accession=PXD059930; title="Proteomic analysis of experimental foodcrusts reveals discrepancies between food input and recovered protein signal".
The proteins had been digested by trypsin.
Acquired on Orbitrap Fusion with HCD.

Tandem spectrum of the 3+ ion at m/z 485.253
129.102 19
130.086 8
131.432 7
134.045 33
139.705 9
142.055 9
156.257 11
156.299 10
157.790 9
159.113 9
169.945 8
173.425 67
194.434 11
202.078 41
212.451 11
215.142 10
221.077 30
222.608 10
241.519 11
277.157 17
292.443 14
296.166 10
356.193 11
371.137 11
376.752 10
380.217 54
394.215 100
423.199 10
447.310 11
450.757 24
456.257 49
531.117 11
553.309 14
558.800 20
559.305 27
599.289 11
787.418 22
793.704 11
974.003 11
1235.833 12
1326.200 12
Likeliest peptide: RVEAPPHIFSVSD - 0.99
PTMs: none
Elemental formula: C65H100N18O20
Intensity explained: 42%
Bond coverage: 6 of 12
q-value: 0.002
Cleavage: one end was not made by the enzyme
Residues whose order the peaks leave open: R1-A4, P6-H7, F9-V11
Fragment ions:
129.102 19 unknown
130.086 8 unknown
131.432 7 unknown
134.045 33 y(1)
139.705 9 unknown
142.055 9 unknown
156.257 11 unknown
156.299 10 unknown
157.790 9 unknown
159.113 9 unknown
169.945 8 unknown
173.425 67 unknown
194.434 11 unknown
202.078 41 unknown
212.451 11 unknown
215.142 10 unknown
221.077 30 y(2)
222.608 10 unknown
241.519 11 unknown
277.157 17 b(5)(2+)
292.443 14 unknown
296.166 10 unknown
356.193 11 unknown
371.137 11 unknown
376.752 10 unknown
380.217 54 unknown
394.215 100 b(7)(2+)
423.199 10 unknown
447.310 11 unknown
450.757 24 b(8)(2+)
456.257 49 b(4)
531.117 11 unknown
553.309 14 b(5)
558.800 20 b(10)-H2O(2+)
559.305 27 b(10)-H2O(2+) M+1
599.289 11 unknown
787.418 22 b(7)
793.704 11 unknown
974.003 11 unknown
1235.833 12 unknown
1326.200 12 unknown